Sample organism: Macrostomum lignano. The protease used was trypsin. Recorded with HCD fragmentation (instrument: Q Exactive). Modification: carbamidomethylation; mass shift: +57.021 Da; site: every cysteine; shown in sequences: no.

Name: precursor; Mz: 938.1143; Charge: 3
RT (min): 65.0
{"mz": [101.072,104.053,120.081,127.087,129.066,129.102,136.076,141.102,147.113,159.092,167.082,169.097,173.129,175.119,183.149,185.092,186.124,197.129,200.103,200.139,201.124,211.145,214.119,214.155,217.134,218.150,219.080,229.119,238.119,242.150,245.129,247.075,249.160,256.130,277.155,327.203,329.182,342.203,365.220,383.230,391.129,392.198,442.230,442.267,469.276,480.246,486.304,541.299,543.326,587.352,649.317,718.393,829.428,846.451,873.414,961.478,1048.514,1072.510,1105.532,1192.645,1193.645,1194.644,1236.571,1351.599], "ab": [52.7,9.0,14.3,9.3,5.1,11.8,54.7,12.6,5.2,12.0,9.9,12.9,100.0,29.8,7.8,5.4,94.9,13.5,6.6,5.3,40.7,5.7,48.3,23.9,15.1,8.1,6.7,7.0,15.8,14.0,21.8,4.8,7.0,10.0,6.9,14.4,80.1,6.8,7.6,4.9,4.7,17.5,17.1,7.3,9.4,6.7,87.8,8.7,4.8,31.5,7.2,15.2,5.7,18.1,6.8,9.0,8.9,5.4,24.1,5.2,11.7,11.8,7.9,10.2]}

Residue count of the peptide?
Number of residues: 25.

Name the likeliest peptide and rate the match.
NVIDVSNMAQYLIDMGSDQMTPTIR
Certainty: 99%

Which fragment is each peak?
* 101.072 = imm(Q)
* 104.053 = imm(M)
* 136.076 = imm(Y)
* 175.119 = y1
* 186.124 = a2
* 200.103 = int(AQ)
* 201.124 = int(ID-28)
* 214.119 = b2
* 219.080 = int(DM-28)
* 229.119 = int(ID)
* 247.075 = int(DM)
* 249.160 = int(YL-28)
* 277.155 = int(YL)
* 327.203 = b3
* 342.203 = int(LID)
* 391.129 = int(DMGS)
* 442.230 = b4
* 469.276 = y4-17
* 486.304 = y4
* 541.299 = b5
* 587.352 = y5
* 718.393 = y6
* 829.428 = y7-17
* 846.451 = y7
* 873.414 = b8
* 961.478 = y8
* 1048.514 = y9
* 1072.510 = b10
* 1105.532 = y10
* 1236.571 = y11
* 1351.599 = y12

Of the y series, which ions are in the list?
y1, y4, y5, y6, y7, y8, y9, y10, y11 and y12.

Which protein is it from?
VWFD domain-containing protein (A0A1I8H5S9), residues 613 to 637 (shared; other genes: 2).

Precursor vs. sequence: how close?
The theoretical value, m/z 938.1153, yields a relative error of -1.1 ppm.

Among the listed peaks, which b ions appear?
b2, b3, b4, b5, b8 and b10.